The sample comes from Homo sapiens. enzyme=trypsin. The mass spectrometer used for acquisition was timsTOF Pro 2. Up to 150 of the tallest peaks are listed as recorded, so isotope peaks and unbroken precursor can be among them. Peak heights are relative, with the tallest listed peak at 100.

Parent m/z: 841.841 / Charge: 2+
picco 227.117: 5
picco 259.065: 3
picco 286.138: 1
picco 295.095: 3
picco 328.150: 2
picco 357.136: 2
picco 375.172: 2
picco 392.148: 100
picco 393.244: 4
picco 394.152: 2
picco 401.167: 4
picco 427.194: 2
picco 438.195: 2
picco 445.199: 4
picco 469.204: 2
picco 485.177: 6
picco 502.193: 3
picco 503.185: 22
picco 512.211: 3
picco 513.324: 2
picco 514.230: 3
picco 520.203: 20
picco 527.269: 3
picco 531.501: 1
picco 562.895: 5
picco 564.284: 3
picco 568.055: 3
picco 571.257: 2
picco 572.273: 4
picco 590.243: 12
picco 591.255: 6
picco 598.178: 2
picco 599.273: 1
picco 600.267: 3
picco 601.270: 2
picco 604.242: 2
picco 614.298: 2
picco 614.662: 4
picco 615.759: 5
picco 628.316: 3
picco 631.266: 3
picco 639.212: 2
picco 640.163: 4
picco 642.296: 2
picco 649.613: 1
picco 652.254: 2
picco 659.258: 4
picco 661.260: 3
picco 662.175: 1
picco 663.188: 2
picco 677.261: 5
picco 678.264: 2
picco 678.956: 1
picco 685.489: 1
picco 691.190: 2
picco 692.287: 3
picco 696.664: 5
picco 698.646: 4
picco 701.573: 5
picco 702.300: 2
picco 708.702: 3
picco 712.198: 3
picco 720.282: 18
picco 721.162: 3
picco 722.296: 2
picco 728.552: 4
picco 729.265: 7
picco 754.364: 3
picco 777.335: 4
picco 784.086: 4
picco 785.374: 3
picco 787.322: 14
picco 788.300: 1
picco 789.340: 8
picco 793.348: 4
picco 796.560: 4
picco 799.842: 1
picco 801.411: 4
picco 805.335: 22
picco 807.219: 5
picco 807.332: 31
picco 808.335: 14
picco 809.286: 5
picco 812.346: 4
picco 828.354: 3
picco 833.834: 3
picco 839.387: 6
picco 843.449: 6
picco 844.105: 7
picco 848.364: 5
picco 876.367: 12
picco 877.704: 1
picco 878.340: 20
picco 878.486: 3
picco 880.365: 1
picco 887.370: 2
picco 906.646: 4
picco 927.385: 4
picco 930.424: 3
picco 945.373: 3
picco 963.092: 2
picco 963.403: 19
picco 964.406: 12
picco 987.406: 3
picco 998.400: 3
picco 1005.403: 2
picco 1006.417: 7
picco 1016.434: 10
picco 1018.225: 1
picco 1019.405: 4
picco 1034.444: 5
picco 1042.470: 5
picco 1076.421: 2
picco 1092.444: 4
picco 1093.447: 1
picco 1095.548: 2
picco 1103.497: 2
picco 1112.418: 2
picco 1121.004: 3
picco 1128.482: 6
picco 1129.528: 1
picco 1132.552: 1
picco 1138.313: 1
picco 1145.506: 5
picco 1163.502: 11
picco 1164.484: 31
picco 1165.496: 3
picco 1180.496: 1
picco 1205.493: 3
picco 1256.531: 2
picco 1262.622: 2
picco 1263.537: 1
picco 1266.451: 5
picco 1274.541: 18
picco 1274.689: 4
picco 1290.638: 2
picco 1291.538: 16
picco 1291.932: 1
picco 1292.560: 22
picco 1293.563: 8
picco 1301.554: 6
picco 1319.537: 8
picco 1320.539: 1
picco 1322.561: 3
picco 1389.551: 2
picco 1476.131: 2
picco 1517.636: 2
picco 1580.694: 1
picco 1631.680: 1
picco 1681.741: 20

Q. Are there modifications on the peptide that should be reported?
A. Yes - oxidation on M15.

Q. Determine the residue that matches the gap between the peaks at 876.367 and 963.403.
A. Observed 87.036, residue mass 87.032, matched to serine (S).

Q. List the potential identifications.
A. FESPESQASAEQPEM[Oxidation]
Reliability: 0.99

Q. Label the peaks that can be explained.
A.
392.15 → y(3)
807.33 → y(7)
805.34 → b(7)
503.19 → y(4)-17
520.20 → y(4)
878.34 → y(8)
963.40 → b(9)
1274.54 → b(12)-17
720.28 → y(6)
1291.54 → b(12)
787.32 → b(7)-18
808.34 → y(7) isotope
590.24 → b(5)
876.37 → b(8)
964.41 → b(9) isotope
1163.50 → b(11)
1016.43 → b(10)-18
1319.54 → y(12)
1006.42 → y(9)
1301.55 → y(12)-18
1034.44 → b(10)
777.34 → a(7)
659.26 → b(6)-18
401.17 → SPES internal
502.19 → y(4)-18
295.10 → y(2)
328.15 → y(3)-64
1076.42 → y(10)-17
1389.55 → y(13)-17
1517.64 → b(14)
1263.54 → a(12)
1320.54 → y(12) isotope
788.30 → b(7)-17